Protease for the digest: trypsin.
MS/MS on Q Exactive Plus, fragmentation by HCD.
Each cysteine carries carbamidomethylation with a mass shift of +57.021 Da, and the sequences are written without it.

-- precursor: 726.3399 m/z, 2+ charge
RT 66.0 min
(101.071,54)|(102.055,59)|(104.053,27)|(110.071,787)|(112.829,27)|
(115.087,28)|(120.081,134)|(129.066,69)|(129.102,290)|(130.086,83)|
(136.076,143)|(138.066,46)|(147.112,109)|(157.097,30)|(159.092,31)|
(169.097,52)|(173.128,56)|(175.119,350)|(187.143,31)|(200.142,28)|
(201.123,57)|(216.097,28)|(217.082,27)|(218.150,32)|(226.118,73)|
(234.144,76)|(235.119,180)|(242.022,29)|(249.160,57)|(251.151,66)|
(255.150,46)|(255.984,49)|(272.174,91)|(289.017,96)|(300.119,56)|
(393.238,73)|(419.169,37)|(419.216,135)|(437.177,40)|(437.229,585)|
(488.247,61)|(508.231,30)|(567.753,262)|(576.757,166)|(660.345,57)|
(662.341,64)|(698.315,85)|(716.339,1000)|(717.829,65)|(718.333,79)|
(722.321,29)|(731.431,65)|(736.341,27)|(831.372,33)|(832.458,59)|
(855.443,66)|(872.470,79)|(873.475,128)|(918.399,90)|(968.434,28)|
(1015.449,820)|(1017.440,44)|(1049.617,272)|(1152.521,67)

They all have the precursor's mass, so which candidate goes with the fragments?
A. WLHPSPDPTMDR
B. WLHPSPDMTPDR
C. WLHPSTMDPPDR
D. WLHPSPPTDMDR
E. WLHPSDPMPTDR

WLHPSDPMPTDR, listed as E. Matches among the b and y ions: 8 for A, 9 for B, 9 for C, 8 for D and 11 for E.

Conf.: 99%
Peak assignments: {"y_1": 175.119, "y_4": 488.247, "y_6": 716.339, "y_7": 831.372, "y_8": 918.399, "y_9": 1015.449, "y_9²⁺": 508.231, "y_10": 1152.521, "y_10²⁺": 576.757, "b_3": 437.229, "b_6": 736.341, "y_10-H2O²⁺": 567.753, "b_3-H2O": 419.216, "b_6-H2O": 718.333, "a_2": 272.174, "p-NH3²⁺": 717.829, "TD internal": 217.082, "HP internal": 235.119, "LH internal": 251.151, "PSD internal": 300.119, "HPSD internal": 437.177, "immonium M": 104.053, "immonium H": 110.071, "immonium W": 159.092}